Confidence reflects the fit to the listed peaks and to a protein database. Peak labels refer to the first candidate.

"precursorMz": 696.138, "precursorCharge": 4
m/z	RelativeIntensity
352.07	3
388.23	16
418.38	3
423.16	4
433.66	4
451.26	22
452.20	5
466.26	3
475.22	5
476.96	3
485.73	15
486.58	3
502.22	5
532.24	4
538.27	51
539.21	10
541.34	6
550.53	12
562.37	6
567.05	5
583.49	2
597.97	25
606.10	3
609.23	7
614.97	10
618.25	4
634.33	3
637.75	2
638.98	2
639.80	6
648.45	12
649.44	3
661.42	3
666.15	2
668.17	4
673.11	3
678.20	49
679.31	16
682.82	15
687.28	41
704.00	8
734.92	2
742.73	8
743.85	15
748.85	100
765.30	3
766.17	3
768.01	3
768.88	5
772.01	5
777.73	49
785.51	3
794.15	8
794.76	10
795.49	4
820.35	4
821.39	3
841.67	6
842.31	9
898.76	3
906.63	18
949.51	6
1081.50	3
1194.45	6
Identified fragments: 451.26 = y1; 538.27 = y2; 485.73 = y3(2+); 550.53 = y4(2+); 614.97 = y5(2+); 743.85 = y7(2+); 794.76 = y8(2+); 418.38 = b1; 618.25 = b3; 1081.50 = b7; 597.97 = b8(2+); 648.45 = b9(2+); 777.73 = b11(2+); 906.63 = b13(2+); 704.00 = b10-18(2+); 842.31 = b12(2+) or y9-18(2+); 452.20 = y1 M+1; 539.21 = y2 M+1
Interpretation: (+304.21)-IAEFTTNLTEEEEK(+304.21)SK(+304.21)
Confidence: 99%
Other candidates: n/a
Modifications: a TMTpro tag on the N-terminus, a TMTpro tag on K14 and a TMTpro tag on K16 | Share of listed intensity explained: 41% | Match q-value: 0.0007 | Source protein: Myosin-9 (MYH9, P35579) | Position in protein: 1001-1016 | Observed mass: 2780.523 Da

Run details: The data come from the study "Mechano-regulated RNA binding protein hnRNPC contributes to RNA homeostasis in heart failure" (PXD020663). organism=Homo sapiens. The peptides result from digestion with trypsin. Fragmentation was carried out by CID, with Orbitrap Fusion Lumos as the instrument. Fragment masses are of low resolution, good to about 0.5 m/z.